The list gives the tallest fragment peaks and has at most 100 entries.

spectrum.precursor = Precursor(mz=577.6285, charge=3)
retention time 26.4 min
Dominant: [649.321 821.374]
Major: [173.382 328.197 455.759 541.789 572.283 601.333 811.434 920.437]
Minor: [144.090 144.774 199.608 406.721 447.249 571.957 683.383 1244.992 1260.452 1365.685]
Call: DKRPSVQVGDPFEEK
P(correct): 0.90
Could also be: none found
Chemical formula: C75H119N21O26
Precursor error: +0.1 ppm
Bond coverage: 4 of 14
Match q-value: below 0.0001
Taxon: Ferrimicrobium acidiphilum
Termini: one end was not made by the enzyme
Order not shown by the fragments: D1-V6, G9-D10, P11-K15
Labelled peaks: y5 at 649.321; y7 at 821.374; y8 at 920.437; b6 at 683.383; b7 at 811.434; b8++ at 455.759; b10++ at 541.789; b8-NH3++ at 447.249; p-NH3+++ at 571.957

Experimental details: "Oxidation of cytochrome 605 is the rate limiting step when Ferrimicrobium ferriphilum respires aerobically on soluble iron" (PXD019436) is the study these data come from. The analysed material came from Ferrimicrobium acidiphilum DSM 19497. Conditions of this sample: strain: DSM 19497; material: cells. Proteins were proteolysed with trypsin. MS/MS on Orbitrap Fusion, fragmentation by HCD.